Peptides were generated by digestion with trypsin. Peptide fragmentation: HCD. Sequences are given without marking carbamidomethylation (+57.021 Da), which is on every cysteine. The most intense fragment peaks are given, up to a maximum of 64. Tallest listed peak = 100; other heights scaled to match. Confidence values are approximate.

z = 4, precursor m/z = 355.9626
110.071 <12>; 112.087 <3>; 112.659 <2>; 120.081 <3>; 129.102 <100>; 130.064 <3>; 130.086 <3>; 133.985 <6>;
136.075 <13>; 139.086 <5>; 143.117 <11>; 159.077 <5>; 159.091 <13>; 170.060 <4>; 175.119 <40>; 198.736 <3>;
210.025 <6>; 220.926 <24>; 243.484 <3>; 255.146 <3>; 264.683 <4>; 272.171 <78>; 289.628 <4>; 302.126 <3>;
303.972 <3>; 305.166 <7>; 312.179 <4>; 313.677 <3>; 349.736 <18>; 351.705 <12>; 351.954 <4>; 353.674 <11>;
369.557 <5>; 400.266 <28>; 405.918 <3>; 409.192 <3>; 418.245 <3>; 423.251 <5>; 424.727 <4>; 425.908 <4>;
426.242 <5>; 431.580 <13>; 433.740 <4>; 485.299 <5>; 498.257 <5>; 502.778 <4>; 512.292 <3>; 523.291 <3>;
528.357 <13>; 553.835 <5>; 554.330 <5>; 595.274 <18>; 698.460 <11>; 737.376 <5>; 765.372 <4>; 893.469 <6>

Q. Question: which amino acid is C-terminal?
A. Arginine (R)

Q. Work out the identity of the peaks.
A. y1 +R = 175.12 | y2 +P = 272.17 | y3 +K = 400.27 | y4 +K = 528.36 | y4 2+ = 264.68 | y6 +GI = 698.46 | y6 2+ = 349.74 | y8 2+ +RN[+0.9840] = 485.30 | y9 2+ +H = 553.84 | y9 3+ = 369.56 | y10 3+ +W = 431.58 | b7 = 893.47 | y2-NH3 = 255.15 | b5-NH3 2+ = 353.67 | b8-NH3 2+ = 502.78 | parent-NH3 4+ = 351.71 | internal-HRN[+0.9840] = 409.19 | internal-WHRN[+0.9840] = 595.27 | imm(H) = 110.07 | imm(R-NH3) = 112.09 | imm(W) = 159.09 | parent-NH3 4+ iso1 = 351.95

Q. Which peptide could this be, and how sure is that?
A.
* KWHRN[+0.9840]GIKKPR: 0.99

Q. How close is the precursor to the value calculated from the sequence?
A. The mass error is +0.1 ppm, as the calculated m/z is 355.9626.

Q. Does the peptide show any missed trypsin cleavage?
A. Cleavage did not occur after K1, R4 and K8; the total is 3.

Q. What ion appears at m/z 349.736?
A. The signal at m/z 349.736 is annotated y6 2+: the last 6 residues (GIKKPR), charge 2+.

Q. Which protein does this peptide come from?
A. Large ribosomal subunit protein eL29 (RPL29, P47914), residues 15 to 25.